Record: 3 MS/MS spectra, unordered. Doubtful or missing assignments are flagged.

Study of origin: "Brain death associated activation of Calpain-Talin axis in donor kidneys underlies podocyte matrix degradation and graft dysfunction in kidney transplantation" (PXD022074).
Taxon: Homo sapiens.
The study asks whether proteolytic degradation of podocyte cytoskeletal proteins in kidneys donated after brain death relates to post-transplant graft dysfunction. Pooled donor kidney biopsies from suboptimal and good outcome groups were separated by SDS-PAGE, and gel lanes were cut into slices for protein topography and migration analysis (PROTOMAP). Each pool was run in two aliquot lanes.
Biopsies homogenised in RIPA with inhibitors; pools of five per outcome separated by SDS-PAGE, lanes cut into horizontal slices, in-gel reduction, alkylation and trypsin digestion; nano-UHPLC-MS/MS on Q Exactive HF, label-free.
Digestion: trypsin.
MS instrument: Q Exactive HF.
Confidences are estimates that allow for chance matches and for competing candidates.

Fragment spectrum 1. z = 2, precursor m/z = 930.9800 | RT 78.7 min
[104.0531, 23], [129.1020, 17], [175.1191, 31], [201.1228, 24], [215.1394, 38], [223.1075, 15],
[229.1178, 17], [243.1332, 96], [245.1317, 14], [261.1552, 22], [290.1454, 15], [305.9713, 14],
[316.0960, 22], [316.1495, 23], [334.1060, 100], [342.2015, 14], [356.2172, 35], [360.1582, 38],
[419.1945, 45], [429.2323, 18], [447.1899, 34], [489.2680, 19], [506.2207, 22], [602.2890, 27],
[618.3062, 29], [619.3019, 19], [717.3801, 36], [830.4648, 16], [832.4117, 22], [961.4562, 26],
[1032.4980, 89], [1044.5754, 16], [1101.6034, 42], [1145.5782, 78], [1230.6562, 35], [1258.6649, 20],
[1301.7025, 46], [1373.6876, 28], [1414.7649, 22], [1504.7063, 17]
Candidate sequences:
- LELMDIIAENVLSEDR with an M+1 precursor (more likely than not)
- MSDILAEGITIVEDINK (less likely)
More than one sequence is compatible with the scan.
Marked peaks (first sequence): y1 at 175.1191, y2 at 290.1454, y3 at 419.1945, y4 at 506.2207, y5 at 619.3019, y7 at 832.4117, y8 at 961.4562, y9 at 1032.4980, y10 at 1145.5782, y11 at 1258.6649, y12 at 1373.6876, y13 at 1504.7063, b2 at 243.1332, b3 at 356.2172, b5 at 602.2890, a2 at 215.1394, internal-LS at 201.1228, internal-DI at 229.1178, internal-LM at 245.1317, internal-DII at 342.2015, internal-LMD at 360.1582, internal-VLSE at 429.2323, M immonium at 104.0531

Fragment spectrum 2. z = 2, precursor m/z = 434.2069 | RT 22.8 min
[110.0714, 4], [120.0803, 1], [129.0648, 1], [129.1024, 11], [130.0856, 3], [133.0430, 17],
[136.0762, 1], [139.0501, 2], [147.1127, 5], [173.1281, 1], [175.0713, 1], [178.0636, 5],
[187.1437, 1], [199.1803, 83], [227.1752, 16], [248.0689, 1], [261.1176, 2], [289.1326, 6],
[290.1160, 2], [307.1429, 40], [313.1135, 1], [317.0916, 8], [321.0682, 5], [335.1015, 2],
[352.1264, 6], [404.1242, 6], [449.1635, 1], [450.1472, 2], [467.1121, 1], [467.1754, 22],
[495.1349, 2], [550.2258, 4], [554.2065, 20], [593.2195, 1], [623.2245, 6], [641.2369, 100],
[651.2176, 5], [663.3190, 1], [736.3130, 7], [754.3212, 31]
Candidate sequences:
- ILSSC[+57.0215]C[+57.0215]K (almost certain)
Molecular formula: C34H62N10O12S2
Calculated mass: 866.3990 Da
Cleavages seen: 6 of 6
Source protein: Syntaxin-binding protein 2 (STXBP2, Q15833)
Stretches of unproven order: none
Marked peaks: y1 at 147.1127, y2 at 307.1429, y3 at 467.1754, y4 at 554.2065, y5 at 641.2369, y6 at 754.3212, b2 at 227.1752, y1-H2O at 129.1024, y1-NH3 at 130.0856, y2-H2O at 289.1326, y2-NH3 at 290.1160, y3-H2O at 449.1635, y3-NH3 at 450.1472, y5-H2O at 623.2245, y6-H2O at 736.3130, a2 at 199.1803, internal-SS at 175.0713, internal-SC[+57.0215] at 248.0689, internal-SSC[+57.0215]-H2O at 317.0916, internal-C[+57.0215]C[+57.0215] at 321.0682, internal-SSC[+57.0215] at 335.1015, internal-SSC[+57.0215]C[+57.0215] at 495.1349, C(cam) immonium at 133.0430

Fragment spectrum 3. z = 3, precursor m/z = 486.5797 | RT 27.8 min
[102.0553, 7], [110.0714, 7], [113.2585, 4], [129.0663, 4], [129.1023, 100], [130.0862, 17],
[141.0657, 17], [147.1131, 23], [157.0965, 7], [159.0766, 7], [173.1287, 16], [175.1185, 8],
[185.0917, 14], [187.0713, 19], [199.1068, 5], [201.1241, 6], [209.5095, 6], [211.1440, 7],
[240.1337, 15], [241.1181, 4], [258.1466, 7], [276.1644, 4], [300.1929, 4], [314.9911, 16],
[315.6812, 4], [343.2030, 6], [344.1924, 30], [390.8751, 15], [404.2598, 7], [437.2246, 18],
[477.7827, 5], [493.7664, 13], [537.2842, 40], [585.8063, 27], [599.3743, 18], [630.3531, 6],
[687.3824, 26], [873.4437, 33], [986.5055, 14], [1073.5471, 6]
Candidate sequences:
- ADTPSLGEGPEKTR (almost certain)
Molecular formula: C60H100N18O24
Calculated mass: 1456.7158 Da
Cleavages seen: 10 of 13
Source protein: Syntaxin-binding protein 2 (STXBP2, Q15833)
Stretches of unproven order: A1-D2, G7-E8, P10-E11
Marked peaks: y1 at 175.1185, y2 at 276.1644, y3 at 404.2598, y5 at 630.3531, y5^2 at 315.6812, y6 at 687.3824, y6^2 at 344.1924, y8 at 873.4437, y8^2 at 437.2246, y9^2 at 493.7664, y10 at 1073.5471, y10^2 at 537.2842, y11^2 at 585.8063, y11^3 at 390.8751, b2 at 187.0713, y4-H2O^2 at 258.1466, a2 at 159.0766, internal-PS-CO at 157.0965, internal-SL-CO at 173.1287, internal-PS at 185.0917, internal-TP at 199.1068, internal-SL at 201.1241, E immonium at 102.0553